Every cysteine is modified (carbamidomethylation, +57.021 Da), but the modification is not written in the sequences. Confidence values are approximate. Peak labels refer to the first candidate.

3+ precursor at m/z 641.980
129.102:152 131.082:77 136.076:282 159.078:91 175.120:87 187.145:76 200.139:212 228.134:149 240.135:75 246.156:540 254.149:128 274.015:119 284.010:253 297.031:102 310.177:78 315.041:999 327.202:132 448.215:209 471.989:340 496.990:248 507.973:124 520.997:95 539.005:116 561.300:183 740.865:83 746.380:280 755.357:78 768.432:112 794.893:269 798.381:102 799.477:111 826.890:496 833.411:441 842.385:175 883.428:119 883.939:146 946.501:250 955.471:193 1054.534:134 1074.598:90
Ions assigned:
y(1) +R	175.120
y(2) +A	246.156
y(4) +SD	448.215
y(5) +L	561.300
y(7) +GQ	746.380
y(8) +S	833.411
y(9) +L	946.501
y(10) +K	1074.598
y(13)(2+) +M(+15.99)MQ	740.865
y(14)(2+) +D	798.381
y(15)(2+) +G	826.890
y(16)(2+) +I	883.428
b(2) +GT	159.078
y(15)-CH4SO(2+)	794.893
b(3)-H2O	254.149
a(2)	131.082
Peptide call: GTIGDM(+15.99)MQKLSGQLSDAR
How sure: uncertain, 55%
Runners-up: GTIGDMM(+15.99)QKLSGQLSDAR, uncertain, 45%
Localization is not certain.
Taxon: Homo sapiens

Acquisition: Sample source (organism): Homo sapiens. Protease used: trypsin. Fragmentation used: HCD.